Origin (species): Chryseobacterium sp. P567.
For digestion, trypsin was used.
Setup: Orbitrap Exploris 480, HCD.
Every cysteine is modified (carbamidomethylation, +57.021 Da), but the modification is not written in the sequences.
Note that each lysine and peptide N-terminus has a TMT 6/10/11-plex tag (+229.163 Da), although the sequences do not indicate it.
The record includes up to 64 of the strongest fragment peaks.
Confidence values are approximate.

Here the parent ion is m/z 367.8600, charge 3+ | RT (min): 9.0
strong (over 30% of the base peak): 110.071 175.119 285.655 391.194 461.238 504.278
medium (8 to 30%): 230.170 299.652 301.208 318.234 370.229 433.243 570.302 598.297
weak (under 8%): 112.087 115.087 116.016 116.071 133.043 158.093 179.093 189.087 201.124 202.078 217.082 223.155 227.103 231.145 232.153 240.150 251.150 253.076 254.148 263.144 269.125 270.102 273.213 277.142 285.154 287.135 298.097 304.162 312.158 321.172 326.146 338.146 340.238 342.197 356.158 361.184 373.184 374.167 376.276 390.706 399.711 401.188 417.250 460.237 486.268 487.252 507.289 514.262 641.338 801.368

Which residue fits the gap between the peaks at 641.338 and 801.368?
The gap amounts to 160.030; the matching residue is cysteine (C) with carbamidomethylation at residue mass 160.031.

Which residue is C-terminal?
The residue is arginine (R).

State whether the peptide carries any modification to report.
No reportable modification.

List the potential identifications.
ACHLSER, probability 99%

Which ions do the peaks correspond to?
110.071 -> H immonium, 112.087 -> R-NH3 immonium, 133.043 -> C(cam) immonium, 158.093 -> y1-NH3, 175.119 -> y1, 189.087 -> internal-SE-CO, 201.124 -> internal-LS, 217.082 -> internal-SE, 223.155 -> internal-HL-CO, 230.170 -> cleaved tag, 251.150 -> internal-HL, 270.102 -> internal-CH-CO, 273.213 -> a1, 287.135 -> y2-NH3, 298.097 -> internal-CH, 299.652 -> b3 2+, 301.208 -> b1, 304.162 -> y2, 321.172 -> y5 2+, 373.184 -> y3-H2O, 374.167 -> y3-NH3, 390.706 -> b5-H2O 2+, 391.194 -> y3, 399.711 -> b5 2+, 401.188 -> y6 2+, 433.243 -> a2, 461.238 -> b2, 486.268 -> y4-H2O, 487.252 -> y4-NH3, 504.278 -> y4, 570.302 -> a3, 598.297 -> b3, 641.338 -> y5, 801.368 -> y6

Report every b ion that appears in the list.
b1, b2, b3 and b5.